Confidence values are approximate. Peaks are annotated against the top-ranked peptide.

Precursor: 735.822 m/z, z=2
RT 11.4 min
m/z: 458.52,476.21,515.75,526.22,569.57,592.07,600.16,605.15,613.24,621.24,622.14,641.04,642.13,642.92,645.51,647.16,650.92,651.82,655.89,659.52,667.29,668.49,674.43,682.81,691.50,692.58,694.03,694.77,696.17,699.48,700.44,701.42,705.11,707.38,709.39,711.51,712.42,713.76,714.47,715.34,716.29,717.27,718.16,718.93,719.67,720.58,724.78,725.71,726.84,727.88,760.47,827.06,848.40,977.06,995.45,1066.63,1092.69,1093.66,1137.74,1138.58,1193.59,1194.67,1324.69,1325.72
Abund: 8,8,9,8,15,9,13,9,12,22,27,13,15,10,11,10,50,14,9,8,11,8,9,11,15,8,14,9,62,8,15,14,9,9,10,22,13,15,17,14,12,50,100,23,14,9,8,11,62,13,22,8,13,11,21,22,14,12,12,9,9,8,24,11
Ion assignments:
* 711.51 = y6
* 848.40 = y7 +D(na)
* 995.45 = y8 +F
* 1066.63 = y9 +A
* 1137.74 = y10 +A
* 569.57 = y10++
* 650.92 = y11++ +Y
* 760.47 = b7
* 1092.69 = b10 +C(cam)TA
* 1193.59 = b11 +T
* 1324.69 = b12 +M
* 458.52 = b5-H2O
* 726.84 = precursor-H2O++
* 712.42 = y6 M+1
* 1093.66 = b10 M+1
* 1138.58 = y10 M+1
* 1194.67 = b11 M+1
* 1325.72 = b12 M+1
Best candidate: GLYAAFDC(cam)TATMK with a sodium ion in place of a proton (+21.982 Da) (unlocalised)
Estimated probability: 0.90
Observed mass: 1469.629 Da

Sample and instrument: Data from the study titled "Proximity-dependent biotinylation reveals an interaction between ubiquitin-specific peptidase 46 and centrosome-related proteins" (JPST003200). Source organism: Mus musculus. Streptavidin pull-down of biotinylated proteins, SDS-PAGE cut into 15 slices per lane, in-gel trypsin digestion; nanoLC C18 with LTQ-Orbitrap Velos Pro, top-12 data-dependent ion-trap CID, Mascot search. Conditions of this sample: strain: Neuro2a; material: cells; treatment: biotin; extract: streptavidin pull-down, SDS-PAGE gel slice, in-gel trypsin digest; method: nanoLC C18, LTQ-Orbitrap Velos Pro, data-dependent CID. The peptides come from proteins digested with trypsin. Fragment m/z values are accurate only to about 0.5.